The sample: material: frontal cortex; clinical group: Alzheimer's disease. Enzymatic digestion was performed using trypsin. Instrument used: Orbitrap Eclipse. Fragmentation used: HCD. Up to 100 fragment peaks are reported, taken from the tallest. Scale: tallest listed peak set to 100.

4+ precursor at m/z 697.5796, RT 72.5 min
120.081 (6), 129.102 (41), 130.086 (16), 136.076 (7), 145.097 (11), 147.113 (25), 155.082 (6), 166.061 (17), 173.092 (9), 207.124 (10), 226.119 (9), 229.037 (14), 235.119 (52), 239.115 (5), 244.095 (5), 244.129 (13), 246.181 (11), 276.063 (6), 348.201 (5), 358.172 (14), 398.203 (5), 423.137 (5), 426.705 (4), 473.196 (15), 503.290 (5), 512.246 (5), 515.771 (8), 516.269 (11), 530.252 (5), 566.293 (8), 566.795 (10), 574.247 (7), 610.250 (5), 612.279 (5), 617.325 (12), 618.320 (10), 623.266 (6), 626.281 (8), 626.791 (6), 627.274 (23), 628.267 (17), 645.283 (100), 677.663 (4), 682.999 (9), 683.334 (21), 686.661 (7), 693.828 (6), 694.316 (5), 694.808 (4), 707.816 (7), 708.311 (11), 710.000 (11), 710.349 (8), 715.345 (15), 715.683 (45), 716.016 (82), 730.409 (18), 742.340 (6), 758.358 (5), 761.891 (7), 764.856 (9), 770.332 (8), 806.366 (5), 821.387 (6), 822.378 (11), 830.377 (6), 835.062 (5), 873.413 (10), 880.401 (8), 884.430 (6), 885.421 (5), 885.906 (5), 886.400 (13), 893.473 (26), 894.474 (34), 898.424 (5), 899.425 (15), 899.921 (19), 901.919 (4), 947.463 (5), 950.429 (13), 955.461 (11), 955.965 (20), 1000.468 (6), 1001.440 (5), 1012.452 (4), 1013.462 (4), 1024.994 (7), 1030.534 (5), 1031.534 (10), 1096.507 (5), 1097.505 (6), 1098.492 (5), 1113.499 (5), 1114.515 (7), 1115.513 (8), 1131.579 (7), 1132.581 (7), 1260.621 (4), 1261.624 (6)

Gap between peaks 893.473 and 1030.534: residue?
Gap 137.061: histidine (H), residue mass 137.059.

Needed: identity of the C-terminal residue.
K, that is, lysine.

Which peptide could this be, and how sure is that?
ATDKNDPHLC(+57.02)DFIETHYLNEQVK (high, 99%)

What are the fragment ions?
120.081  immonium F
129.102  y1-H2O
130.086  y1-NH3
136.076  immonium Y
145.097  a2
147.113  y1
155.082  b2-H2O
173.092  b2
246.181  y2
348.201  internal PHL
358.172  internal DKN
398.203  b4-H2O
473.196  internal DKND
512.246  b5-H2O
515.771  y8++
530.252  b5
566.293  y9++
566.795  y9++ iso1
617.325  y5
627.274  b6-H2O
645.283  b6
730.409  y6
742.340  b7
770.332  internal PHLC(+57.02)DF
893.473  y7
898.424  y14++
1030.534  y8
1131.579  y9
1132.581  y9 iso1
1260.621  y10
1261.624  y10 iso1